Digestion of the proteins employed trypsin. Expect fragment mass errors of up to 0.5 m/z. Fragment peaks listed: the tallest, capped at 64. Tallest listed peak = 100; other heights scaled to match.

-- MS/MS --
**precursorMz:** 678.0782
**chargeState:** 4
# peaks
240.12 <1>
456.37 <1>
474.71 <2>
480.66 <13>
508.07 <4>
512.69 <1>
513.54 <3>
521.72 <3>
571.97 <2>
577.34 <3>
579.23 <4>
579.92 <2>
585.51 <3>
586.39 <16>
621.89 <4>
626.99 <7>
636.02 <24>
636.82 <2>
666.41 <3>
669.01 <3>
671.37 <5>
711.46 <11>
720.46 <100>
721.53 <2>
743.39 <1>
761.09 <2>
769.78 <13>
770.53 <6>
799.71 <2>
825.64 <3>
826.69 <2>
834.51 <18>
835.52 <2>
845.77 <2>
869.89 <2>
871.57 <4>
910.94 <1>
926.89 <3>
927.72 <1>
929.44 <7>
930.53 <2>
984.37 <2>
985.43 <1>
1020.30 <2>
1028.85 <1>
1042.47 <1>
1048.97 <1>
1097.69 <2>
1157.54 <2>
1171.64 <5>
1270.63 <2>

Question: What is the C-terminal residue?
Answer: Residue: arginine (R).

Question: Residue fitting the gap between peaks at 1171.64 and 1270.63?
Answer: They sit 98.99 apart, and that matches valine (V) (residue mass 99.07).

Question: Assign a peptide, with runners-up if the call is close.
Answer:
- IEHDTFGEIEVPADK(+8)YWGAQTER(+10) [confident]

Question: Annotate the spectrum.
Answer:
480.66 y12+++
521.72 b9++
586.39 b10++
626.99 b11-H2O++
636.02 b11++
671.37 y6
720.46 y12++
769.78 y13++
825.64 y14-H2O++
834.51 y14++
845.77 b15++
926.89 b16++
929.44 b8
930.53 b8 13C
1171.64 b10
1270.63 b11

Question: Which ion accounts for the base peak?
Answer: m/z 720.46 represents y12++, namely the last 12 residues (PADKYWGAQTER), charge 2+.

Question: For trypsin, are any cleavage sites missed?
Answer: Missed cleavages: none.